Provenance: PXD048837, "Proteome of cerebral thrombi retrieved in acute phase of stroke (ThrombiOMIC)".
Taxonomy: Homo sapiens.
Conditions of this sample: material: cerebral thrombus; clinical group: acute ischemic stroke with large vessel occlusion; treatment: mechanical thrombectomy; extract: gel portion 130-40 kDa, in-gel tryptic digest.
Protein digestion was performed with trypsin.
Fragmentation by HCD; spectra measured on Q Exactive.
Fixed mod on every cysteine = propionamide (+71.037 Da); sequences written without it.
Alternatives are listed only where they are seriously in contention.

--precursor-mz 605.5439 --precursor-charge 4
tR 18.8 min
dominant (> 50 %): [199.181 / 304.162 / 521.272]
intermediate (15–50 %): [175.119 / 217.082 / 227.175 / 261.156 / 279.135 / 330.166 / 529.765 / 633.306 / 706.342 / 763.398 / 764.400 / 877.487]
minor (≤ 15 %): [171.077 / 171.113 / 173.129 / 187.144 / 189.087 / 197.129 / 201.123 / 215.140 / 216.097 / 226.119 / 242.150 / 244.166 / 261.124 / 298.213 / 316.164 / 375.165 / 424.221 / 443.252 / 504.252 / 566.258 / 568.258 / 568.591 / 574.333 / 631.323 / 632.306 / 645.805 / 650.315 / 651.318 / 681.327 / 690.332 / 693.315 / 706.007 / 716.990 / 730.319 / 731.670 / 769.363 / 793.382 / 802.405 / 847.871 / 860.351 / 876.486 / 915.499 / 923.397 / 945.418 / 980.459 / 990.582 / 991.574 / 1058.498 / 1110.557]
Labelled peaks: y1 = 175.119, a2 = 199.181, b2 = 227.175, internal AVA = 242.150, b3 = 298.213, y2 = 304.162, y4 = 566.258, y10²⁺ = 645.805, y11²⁺ = 681.327, y20³⁺ = 731.670, y21³⁺ = 769.363
Peptide call: LLAVAATAPPDAPNREEVFDER plus a calcium ion in place of two protons (+37.947 Da), site not determined (prob. 0.40)
Observed mass: 2418.146 Da